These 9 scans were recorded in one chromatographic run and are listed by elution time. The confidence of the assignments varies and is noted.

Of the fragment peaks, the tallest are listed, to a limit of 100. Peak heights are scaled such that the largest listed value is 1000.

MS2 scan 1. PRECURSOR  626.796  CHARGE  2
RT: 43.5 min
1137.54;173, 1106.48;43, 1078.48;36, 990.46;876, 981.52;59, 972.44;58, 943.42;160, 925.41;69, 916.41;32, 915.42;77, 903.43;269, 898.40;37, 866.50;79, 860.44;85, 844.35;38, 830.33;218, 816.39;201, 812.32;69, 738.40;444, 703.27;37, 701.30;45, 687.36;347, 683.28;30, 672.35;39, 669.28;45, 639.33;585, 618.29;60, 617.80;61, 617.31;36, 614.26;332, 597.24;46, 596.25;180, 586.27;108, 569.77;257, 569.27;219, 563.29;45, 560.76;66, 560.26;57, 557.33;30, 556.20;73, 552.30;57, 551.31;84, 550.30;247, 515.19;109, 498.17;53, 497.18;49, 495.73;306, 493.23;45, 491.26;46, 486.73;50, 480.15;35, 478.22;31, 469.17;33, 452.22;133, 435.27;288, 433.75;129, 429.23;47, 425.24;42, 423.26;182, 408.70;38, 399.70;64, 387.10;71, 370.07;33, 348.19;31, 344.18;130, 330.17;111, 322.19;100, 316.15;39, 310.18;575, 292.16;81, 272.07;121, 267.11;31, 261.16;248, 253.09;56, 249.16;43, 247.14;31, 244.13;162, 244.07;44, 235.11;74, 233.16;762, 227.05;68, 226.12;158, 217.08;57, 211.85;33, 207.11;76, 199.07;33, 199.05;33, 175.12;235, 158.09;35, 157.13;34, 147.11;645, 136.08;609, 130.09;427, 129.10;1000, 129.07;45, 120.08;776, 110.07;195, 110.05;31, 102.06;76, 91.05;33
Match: C[Carbamidomethyl]Q[Ammonia-loss]DKVSELYK
Est. probability: 90%
Alternative assignments: none
Interpreted peaks:
- 129.10: y(1)-H2O
- 147.11: y(1)
- 136.08: Imm-Y
- 639.33: y(5)
- 310.18: y(2)
- 738.40: y(6)
- 130.09: y(1)-NH3
- 614.26: b(5)
- 830.33: b(7)
- 423.26: y(3)
- 596.25: b(5)-H2O
- 943.42: b(8)
- 433.75: y(7)^2
- 272.07: b(2)
- 330.17: int SEL
- 515.19: b(4)
- 586.27: a(5)
- 292.16: y(2)-H2O
- 866.50: y(7)
- 915.42: a(8)
- 102.06: Imm-E
- 387.10: b(3)
- 812.32: b(7)-H2O
- 925.41: b(8)-H2O
- 617.80: p-H2O^2
- 981.52: y(8)
- 552.30: y(4)
- 498.17: b(4)-NH3
- 497.18: b(4)-H2O
- 429.23: int VSEL
- 491.26: y(8)^2
- 701.30: b(6)
- 493.23: int SELY
- 244.07: a(2)
- 1106.48: b(9)
- 425.24: y(7)-NH3^2
- 316.15: int VSE
- 1078.48: a(9)
- 370.07: b(3)-NH3
- 683.28: b(6)-H2O

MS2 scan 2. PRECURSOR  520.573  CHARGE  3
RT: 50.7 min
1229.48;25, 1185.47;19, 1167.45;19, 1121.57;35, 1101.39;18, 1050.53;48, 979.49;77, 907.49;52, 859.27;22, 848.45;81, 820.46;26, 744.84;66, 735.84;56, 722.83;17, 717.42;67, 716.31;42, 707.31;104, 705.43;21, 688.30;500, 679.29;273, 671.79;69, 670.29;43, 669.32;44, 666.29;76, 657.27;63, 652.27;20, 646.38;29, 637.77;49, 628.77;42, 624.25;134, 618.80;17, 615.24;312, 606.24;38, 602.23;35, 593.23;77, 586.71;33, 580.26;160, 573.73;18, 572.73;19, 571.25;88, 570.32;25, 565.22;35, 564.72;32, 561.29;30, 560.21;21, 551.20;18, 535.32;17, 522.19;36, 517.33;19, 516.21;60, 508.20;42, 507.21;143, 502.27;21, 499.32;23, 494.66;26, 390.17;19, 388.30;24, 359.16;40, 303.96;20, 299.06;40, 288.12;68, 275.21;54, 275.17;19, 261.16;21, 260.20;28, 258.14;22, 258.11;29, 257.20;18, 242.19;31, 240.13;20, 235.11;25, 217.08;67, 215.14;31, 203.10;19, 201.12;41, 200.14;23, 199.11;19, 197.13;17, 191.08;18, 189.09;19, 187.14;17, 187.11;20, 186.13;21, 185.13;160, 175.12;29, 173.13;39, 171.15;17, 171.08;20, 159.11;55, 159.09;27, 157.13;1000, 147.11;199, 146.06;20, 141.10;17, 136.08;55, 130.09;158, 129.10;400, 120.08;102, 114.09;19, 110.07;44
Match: AITDAAMMAEELKK and a calcium ion in place of two protons (+37.947 Da), position not fixed by the fragments
Est. probability: 90%
Alternative assignments: none
Interpreted peaks:
- 157.13: a(2)
- 688.30: y(12)^2
- 129.10: y(1)-H2O
- 679.29: y(12)-H2O^2
- 147.11: y(1)
- 185.13: b(2)
- 130.09: y(1)-NH3
- 707.31: b(13)^2
- 848.45: y(7)
- 979.49: y(8)
- 717.42: y(6)
- 744.84: y(13)^2
- 735.84: y(13)-H2O^2
- 275.21: y(2)
- 637.77: y(11)^2
- 1050.53: y(9)
- 628.77: y(11)-H2O^2
- 1121.57: y(10)
- 215.14: int IT
- 242.19: int LK
- 561.29: y(10)^2
- 646.38: y(5)
- 499.32: y(4)-H2O
- 517.33: y(4)
- 257.20: y(2)-H2O
- 197.13: int IT-H2O
- 187.14: int IT-CO

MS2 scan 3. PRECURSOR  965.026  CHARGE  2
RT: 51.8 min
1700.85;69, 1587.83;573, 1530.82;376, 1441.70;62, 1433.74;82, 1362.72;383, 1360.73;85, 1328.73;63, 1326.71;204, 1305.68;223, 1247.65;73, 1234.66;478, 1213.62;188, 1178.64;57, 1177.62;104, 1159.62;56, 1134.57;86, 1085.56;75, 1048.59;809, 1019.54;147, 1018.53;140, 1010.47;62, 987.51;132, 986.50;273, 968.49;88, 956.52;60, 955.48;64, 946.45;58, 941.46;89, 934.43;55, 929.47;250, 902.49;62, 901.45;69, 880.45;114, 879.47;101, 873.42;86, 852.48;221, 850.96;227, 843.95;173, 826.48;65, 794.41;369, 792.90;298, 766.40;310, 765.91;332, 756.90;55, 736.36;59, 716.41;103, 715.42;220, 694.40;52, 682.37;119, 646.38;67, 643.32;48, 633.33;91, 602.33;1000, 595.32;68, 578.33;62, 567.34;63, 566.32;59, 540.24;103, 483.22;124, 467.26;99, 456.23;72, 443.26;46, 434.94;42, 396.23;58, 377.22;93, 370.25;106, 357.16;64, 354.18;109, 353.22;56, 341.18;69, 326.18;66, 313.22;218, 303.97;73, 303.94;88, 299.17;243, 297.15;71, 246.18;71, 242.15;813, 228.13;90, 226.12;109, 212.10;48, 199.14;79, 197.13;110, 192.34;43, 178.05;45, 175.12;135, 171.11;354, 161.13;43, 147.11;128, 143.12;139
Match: VAAVGPAGAGEPVHLPQMVK isolated at M+1
Est. probability: 99%
Alternative assignments: none
Interpreted peaks:
- 602.33: y(5)
- 242.15: b(3)
- 1048.59: y(9)
- 1587.83: y(16)
- 1234.66: y(11)
- 1362.72: y(13)
- 1530.82: y(15)
- 794.41: y(16)^2
- 171.11: b(2)
- 765.91: y(15)^2
- 299.17: int AAVG
- 1305.68: y(12)
- 852.48: y(7)
- 715.42: y(6)
- 1326.71: b(15)
- 1213.62: b(14)
- 843.95: y(17)^2
- 143.12: a(2)
- 147.11: y(1)
- 483.22: int PAGAGE
- 880.45: b(11)
- 197.13: int PV
- 354.18: int PAGAG
- 226.12: int PQ
- 1177.62: y(10)
- 879.47: y(18)^2
- 377.22: y(3)
- 228.13: int AVG
- 1433.74: y(14)
- 456.23: int PQMV
- 297.15: int PAGA
- 246.18: y(2)
- 357.16: int PQM
- 566.32: b(7)
- 1159.62: y(10)-H2O
- 756.90: y(15)-H2O^2
- 694.40: b(9)

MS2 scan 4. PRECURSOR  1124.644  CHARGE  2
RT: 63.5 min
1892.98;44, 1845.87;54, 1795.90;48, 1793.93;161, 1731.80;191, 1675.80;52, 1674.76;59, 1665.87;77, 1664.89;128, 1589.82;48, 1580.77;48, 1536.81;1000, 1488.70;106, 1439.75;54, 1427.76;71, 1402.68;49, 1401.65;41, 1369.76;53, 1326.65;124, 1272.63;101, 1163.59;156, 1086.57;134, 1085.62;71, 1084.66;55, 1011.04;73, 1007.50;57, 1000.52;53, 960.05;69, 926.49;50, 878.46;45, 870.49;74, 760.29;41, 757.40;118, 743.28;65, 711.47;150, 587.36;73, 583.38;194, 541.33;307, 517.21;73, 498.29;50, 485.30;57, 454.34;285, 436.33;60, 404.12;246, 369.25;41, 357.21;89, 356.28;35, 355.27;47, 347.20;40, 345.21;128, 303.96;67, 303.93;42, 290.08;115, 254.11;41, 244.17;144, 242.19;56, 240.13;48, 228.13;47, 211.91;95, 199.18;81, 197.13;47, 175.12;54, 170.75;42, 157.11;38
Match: LIKVEKPLYGVEVFVGETAR isolated at M+1
Est. probability: 99%
Alternative assignments: none
Interpreted peaks:
- 1536.81: y(14)
- 454.34: b(4)
- 583.38: b(5)
- 1793.93: y(16)
- 1163.59: y(11)
- 711.47: b(6)
- 1664.89: y(15)
- 1326.65: y(12)
- 199.18: a(2)
- 1011.04: y(18)^2
- 436.33: b(4)-H2O
- 1007.50: y(9)
- 485.30: int KVEK
- 242.19: int IK
- 1084.66: b(9)
- 175.12: y(1)
- 1439.75: y(13)
- 355.27: b(3)
- 878.46: y(8)
- 1892.98: y(17)
- 347.20: y(3)

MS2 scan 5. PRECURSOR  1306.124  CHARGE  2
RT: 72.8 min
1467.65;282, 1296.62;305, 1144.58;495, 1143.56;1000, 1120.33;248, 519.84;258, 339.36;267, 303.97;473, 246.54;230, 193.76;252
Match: GNPVIAQWEEVEDASEEAPLRDR isolated at M+1
Est. probability: 55%
Alternative assignments: none
Interpreted peaks:
- 1143.56: y(10)
- 1296.62: p-H2O^2
- 1467.65: b(13)

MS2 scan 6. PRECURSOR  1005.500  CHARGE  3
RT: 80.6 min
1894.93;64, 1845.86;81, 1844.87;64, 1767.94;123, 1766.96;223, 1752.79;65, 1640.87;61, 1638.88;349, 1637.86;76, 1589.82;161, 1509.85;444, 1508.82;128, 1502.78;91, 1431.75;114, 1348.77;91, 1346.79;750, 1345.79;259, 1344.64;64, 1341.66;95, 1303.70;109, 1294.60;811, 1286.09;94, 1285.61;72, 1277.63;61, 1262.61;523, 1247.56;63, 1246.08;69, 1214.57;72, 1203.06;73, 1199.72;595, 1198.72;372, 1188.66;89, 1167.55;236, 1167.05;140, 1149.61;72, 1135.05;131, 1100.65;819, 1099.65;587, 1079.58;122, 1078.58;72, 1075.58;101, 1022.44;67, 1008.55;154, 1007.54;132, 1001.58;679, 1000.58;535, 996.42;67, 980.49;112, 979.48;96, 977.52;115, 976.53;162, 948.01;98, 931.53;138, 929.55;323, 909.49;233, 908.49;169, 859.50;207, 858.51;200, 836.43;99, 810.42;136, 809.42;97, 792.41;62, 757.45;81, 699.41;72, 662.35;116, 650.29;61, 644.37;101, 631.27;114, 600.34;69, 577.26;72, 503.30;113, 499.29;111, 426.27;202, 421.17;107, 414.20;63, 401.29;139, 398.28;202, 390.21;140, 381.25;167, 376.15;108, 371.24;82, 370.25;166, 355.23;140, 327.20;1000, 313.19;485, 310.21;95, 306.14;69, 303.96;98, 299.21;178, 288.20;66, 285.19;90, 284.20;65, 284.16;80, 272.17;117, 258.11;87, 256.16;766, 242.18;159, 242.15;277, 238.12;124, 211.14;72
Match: AAIAVPSAPYDITC[Carbamidomethyl]LESFRDSM[Oxidation]VLGWK isolated at M+1
Est. probability: 90%
Alternative assignments: none
Interpreted peaks:
- 327.20: b(4)
- 1294.60: y(22)^2
- 256.16: b(3)
- 1262.61: y(22)-CH4SO^2
- 1167.55: y(19)^2 isotope
- 426.27: b(5)
- 398.28: a(5)
- 299.21: a(4)
- 381.25: int IAVP
- 355.23: int AIAV
- 390.21: y(3)
- 1167.05: y(19)^2
- 1135.05: y(19)-CH4SO^2
- 631.27: int PSAPYD
- 503.30: y(4)
- 376.15: int PYD
- 836.43: y(7)
- 979.48: y(16)^2
- 1341.66: y(11)
- 1286.09: y(22)-NH3^2
- 1845.86: y(15) isotope
- 284.16: int VPS
- 1285.61: y(22)-H2O^2
- 1246.08: y(21)^2
- 284.20: int IAV
- 1844.87: y(15)
- 792.41: y(13)^2

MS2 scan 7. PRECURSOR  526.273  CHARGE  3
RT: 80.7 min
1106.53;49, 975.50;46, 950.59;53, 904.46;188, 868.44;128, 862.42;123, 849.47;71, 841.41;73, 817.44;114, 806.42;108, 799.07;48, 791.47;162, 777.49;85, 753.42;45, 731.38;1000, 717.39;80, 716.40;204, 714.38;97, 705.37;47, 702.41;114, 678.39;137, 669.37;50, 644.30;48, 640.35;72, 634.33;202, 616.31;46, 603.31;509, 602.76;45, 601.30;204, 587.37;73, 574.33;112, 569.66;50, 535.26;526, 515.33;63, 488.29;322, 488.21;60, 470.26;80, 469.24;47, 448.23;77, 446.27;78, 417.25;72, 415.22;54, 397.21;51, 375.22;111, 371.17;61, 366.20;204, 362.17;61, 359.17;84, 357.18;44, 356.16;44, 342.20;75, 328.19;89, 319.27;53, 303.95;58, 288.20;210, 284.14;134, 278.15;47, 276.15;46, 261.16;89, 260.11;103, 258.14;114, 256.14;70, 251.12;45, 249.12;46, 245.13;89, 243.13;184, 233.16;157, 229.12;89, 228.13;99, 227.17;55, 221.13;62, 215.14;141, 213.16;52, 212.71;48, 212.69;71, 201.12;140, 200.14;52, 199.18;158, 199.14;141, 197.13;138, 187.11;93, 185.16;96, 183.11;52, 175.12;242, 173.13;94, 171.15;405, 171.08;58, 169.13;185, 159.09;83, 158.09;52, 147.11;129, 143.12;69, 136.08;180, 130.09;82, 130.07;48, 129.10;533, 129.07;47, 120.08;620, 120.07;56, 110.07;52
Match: LEVQMLMPVSWSR isolated at M+1
Est. probability: 99%
Alternative assignments: none
Interpreted peaks:
- 731.38: y(6)
- 535.26: y(4)
- 175.12: y(1)
- 366.20: y(6)^2
- 601.30: b(5)
- 634.33: y(5)
- 243.13: b(2)
- 215.14: a(2)
- 862.42: y(7)
- 714.38: b(6)
- 359.17: int VQM
- 159.09: Imm-W
- 470.26: b(4)
- 448.23: y(3)
- 342.20: b(3)
- 488.21: int EVQM
- 158.09: y(1)-NH3
- 975.50: y(8)
- 616.31: y(5)-H2O
- 357.18: int EVQ

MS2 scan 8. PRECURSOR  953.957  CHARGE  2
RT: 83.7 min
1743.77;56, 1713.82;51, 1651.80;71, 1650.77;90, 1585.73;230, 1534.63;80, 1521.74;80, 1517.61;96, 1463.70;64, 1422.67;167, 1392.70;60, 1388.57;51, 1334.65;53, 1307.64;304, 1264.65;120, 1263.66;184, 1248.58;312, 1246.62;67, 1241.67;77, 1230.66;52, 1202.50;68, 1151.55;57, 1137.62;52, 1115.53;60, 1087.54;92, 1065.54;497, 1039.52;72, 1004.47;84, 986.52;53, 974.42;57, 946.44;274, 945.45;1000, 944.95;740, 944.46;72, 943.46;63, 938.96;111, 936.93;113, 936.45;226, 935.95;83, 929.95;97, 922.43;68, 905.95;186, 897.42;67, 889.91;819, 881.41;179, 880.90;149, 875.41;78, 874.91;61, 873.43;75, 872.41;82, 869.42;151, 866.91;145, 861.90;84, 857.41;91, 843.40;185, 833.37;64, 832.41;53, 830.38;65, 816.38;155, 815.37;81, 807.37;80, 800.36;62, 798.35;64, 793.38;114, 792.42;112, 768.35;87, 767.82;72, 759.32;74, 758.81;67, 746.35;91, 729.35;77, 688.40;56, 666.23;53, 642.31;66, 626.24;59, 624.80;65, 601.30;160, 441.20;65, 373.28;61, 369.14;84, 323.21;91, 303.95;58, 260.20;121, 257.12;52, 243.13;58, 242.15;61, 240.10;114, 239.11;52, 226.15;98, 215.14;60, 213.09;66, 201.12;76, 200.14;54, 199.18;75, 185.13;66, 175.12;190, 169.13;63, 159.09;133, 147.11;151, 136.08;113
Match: QQEEEPEIDVWELLK with a sodium ion in place of a proton (+21.982 Da) (unlocalised)
Est. probability: 90%
Alternative assignments: none
Interpreted peaks:
- 945.45: p-NH3^2
- 944.95: p-H2O^2
- 1263.66: y(10)
- 881.41: y(14)-NH3^2
- 147.11: y(1)
- 159.09: Imm-W
- 260.20: y(2)
- 240.10: b(2)-NH3
- 1517.61: b(12)-NH3
- 1650.77: y(13)
- 369.14: b(3)-NH3
- 1534.63: b(12)
- 1521.74: y(12)
- 1246.62: y(10)-NH3
- 373.28: y(3)
- 1392.70: y(11)
- 626.24: b(5)-H2O
- 688.40: y(5)
- 1743.77: b(14)-NH3
- 257.12: b(2)
- 239.11: b(2)-H2O
- 1388.57: b(11)-NH3

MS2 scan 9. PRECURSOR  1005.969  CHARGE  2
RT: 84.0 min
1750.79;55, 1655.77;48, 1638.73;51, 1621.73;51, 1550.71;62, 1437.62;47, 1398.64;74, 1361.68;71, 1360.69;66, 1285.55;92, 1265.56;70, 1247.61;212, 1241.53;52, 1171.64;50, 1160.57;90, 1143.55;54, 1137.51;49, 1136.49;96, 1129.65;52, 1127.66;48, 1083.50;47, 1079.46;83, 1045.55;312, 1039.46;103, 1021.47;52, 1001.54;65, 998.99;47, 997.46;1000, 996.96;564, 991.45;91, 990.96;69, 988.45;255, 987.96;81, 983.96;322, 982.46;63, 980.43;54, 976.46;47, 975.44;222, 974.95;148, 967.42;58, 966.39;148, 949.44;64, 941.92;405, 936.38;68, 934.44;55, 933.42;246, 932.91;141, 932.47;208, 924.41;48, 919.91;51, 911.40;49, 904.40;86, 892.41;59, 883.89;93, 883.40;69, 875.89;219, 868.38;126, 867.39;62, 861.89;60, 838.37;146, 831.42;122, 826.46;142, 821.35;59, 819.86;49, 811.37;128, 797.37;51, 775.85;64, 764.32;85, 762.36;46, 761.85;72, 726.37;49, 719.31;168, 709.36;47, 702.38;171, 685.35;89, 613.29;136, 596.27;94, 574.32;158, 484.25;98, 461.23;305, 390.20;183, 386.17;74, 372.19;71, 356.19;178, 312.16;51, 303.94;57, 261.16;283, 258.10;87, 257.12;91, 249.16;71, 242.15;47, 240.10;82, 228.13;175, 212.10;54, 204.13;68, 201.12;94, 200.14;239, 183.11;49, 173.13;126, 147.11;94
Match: NLQQEISDLTEQIAEGGK and a calcium ion in place of two protons (+37.947 Da), position not fixed by the fragments
Est. probability: 90%
Alternative assignments: none
Interpreted peaks:
- 997.46: p-NH3^2
- 996.96: p-H2O^2
- 1045.55: y(10)
- 461.23: y(5)
- 261.16: y(3)
- 200.14: a(2)
- 1247.61: y(12)
- 932.47: y(9)
- 390.20: y(4)
- 356.19: b(3)
- 228.13: b(2)
- 702.38: y(7)
- 574.32: y(6)
- 966.39: b(8)
- 173.13: int IS-CO
- 831.42: y(8)
- 484.25: b(4)
- 147.11: y(1)
- 201.12: int IS
- 883.89: y(16)-NH3^2
- 257.12: int QQ
- 1160.57: y(11)
- 685.35: y(7)-NH3
- 764.32: b(6)
- 1079.46: b(9)
- 372.19: y(4)-H2O
- 883.40: y(16)-H2O^2
- 204.13: y(2)
- 1360.69: y(13)
- 1550.71: b(13)
- 892.41: y(16)^2
- 1750.79: b(15)
- 1143.55: y(11)-NH3
- 1638.73: y(15)-NH3
- 1621.73: b(14)
- 183.11: int IS-H2O
- 819.86: y(15)-NH3^2
- 1655.77: y(15)
- 242.15: int LQ
- 1437.62: b(12)

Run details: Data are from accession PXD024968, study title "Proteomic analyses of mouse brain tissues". Biological source: Mus musculus. The sample was digested using trypsin. Which instrument and fragmentation? Q Exactive HF and HCD.